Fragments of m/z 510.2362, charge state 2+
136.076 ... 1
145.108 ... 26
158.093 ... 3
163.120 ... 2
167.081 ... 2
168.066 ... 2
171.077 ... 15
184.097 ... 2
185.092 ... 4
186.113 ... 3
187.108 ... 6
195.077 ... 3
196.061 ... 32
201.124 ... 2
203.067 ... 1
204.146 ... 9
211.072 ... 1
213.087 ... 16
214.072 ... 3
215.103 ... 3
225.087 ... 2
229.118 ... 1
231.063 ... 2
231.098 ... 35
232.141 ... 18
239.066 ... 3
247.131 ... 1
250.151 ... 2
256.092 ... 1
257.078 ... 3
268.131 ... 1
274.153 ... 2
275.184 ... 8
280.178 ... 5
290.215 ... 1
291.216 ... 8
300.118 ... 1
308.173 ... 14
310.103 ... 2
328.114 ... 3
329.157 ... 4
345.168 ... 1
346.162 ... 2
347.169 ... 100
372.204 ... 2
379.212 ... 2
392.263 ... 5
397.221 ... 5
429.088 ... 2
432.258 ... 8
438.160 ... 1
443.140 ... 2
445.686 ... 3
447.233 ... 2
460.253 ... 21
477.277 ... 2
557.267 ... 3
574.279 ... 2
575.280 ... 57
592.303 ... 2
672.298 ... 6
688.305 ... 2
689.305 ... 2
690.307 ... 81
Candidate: [+144.1021]-SDLDDVDP
Estimated confidence: 98%
Also possible: -
PTMs: an iTRAQ 4-plex tag on the N-terminus | Chemical formula: C39[13C]3H66N9[15N]O19 | Monoisotopic mass: 1018.4577 Da | Precursor mass error: +0.2 ppm | Share of listed intensity explained: 71% | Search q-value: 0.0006 | Source protein: Ubiquitin carboxyl-terminal hydrolase 24 (USP24, Q9UPU5) | Residues: 2613-2620 | Taxon: Homo sapiens | Observed mass: 1018.458 Da
Ion assignments: 145.108 [tag ion] | 187.108 [int(DV-CO)] | 201.124 [int(DL-CO)] | 203.067 [int(DD-CO)] | 204.146 [a(1)] | 213.087 [y(2)-H2O] | 215.103 [int(DV)] | 229.118 [int(DL)] | 231.063 [int(DD)] | 231.098 [y(2)] | 232.141 [b(1)] | 329.157 [b(2)-H2O] | 347.169 [b(2)] | 432.258 [a(3)] | 460.253 [b(3)] | 557.267 [b(4)-H2O] | 575.280 [b(4)] | 672.298 [b(5)-H2O] | 690.307 [b(5)]

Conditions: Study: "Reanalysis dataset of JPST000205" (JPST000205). The sample is from Homo sapiens. iTRAQ 4-plex labelled peptides from HCT116 clones, SCX fractionation, reversed-phase LC-MS/MS on LTQ Orbitrap Velos with HCD (and CID) fragmentation. Sample conditions: strain: HCT116; material: cells; health: colorectal cancer; itraq mix: metastatic clone (116, 117) vs non-metastatic parent clone (114, 115). The digesting enzyme was trypsin. The experiment used LTQ Orbitrap Velos as its mass spectrometer.